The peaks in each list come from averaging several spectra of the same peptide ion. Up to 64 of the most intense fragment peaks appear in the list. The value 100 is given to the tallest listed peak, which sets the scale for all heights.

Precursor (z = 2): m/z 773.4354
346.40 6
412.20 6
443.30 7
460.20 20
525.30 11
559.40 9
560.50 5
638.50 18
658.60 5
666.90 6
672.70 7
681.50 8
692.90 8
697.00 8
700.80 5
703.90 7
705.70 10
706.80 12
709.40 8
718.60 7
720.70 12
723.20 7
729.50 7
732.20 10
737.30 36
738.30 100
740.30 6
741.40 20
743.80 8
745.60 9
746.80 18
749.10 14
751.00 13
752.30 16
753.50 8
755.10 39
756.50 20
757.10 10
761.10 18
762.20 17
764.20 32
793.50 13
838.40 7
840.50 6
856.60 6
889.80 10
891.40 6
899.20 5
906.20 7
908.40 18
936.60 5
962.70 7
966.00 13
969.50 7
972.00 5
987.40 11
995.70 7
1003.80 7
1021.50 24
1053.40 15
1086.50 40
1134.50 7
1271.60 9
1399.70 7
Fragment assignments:
- y13²⁺, 738.30
- b10, 1086.50
- parent-H2O²⁺, 764.20
- y9, 1021.50
- y4, 460.20
- y8, 908.40
- b6, 638.50
- y7, 793.50
- b5, 525.30
- b9, 987.40
- b12, 1271.60
- y5, 559.40
- y12²⁺, 681.50
- y10, 1134.50
- y4-NH3, 443.30
- b9-H2O, 969.50
- b13, 1399.70
- b8, 840.50
- b4, 412.20
- y3, 346.40
- y8-NH3, 891.40
Proposed sequence: AIQVIIDSFVNAQK
Certainty: 0.99
Theoretical neutral mass: 1544.8562 Da; Bond coverage: 12 of 13; Protein match: DNA replication licensing factor mcm2 (mcm2, P40377); Residues: 801-814; Taxon: Schizosaccharomyces pombe; Residues whose order the peaks leave open: Q3-V4

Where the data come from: The sample analysed here came from Schizosaccharomyces pombe. The data were collected using CID fragmentation. Fragments were measured at unit resolution, so match them within 0.5 m/z.